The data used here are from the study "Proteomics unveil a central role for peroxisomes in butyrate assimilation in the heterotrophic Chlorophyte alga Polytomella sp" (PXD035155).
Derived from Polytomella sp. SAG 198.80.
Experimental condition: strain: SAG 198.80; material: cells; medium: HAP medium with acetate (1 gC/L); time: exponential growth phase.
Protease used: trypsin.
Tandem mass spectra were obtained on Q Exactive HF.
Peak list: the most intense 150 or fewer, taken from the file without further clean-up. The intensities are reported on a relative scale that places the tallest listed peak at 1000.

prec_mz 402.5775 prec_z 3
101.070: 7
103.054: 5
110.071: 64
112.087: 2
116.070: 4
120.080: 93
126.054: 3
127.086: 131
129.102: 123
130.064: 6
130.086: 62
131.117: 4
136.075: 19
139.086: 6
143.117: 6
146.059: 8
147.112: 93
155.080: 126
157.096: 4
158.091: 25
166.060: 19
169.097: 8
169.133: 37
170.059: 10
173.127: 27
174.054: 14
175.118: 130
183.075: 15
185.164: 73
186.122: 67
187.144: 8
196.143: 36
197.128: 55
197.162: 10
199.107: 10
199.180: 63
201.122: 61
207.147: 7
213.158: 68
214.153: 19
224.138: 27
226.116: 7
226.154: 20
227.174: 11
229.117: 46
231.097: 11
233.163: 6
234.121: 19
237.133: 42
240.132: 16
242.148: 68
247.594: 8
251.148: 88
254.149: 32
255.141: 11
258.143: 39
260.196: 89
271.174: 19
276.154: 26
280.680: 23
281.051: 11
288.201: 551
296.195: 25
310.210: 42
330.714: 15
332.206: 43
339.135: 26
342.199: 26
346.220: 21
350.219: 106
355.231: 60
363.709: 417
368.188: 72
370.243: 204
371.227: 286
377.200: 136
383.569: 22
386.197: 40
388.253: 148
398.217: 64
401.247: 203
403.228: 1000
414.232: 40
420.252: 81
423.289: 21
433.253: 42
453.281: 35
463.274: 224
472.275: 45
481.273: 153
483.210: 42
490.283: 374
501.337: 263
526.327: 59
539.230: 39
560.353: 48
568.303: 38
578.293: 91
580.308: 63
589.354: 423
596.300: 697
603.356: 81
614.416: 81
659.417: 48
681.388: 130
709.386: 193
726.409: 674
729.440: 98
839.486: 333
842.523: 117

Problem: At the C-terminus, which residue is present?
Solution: Lysine, written K.

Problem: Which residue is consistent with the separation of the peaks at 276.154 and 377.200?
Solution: They sit 101.046 apart, and that matches threonine (T) (residue mass 101.048).

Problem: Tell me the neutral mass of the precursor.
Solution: The m/z less the proton mass (1.00728), all multiplied by 3, is 1204.711 Da.

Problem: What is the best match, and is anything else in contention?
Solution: GPVLIHVLTEK
Estimated confidence: 0.99

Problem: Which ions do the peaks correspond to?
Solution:
mz,ion
110.07,H immonium
127.09,a2
129.10,y1-H2O
130.09,y1-NH3
147.11,y1
155.08,b2
226.15,a3
237.13,y4-NH3(2+)
254.15,b3
258.14,y2-H2O
276.15,y2
310.21,internal PVL
350.22,internal IHV
363.71,y6(2+)
377.20,y3
383.57,y10(3+)
420.25,y7(2+)
472.28,y4-H2O
490.28,y4
526.33,y9(2+)
560.35,internal PVLIH
589.35,y5
659.42,internal PVLIHV
709.39,y6-NH3
726.41,y6
839.49,y7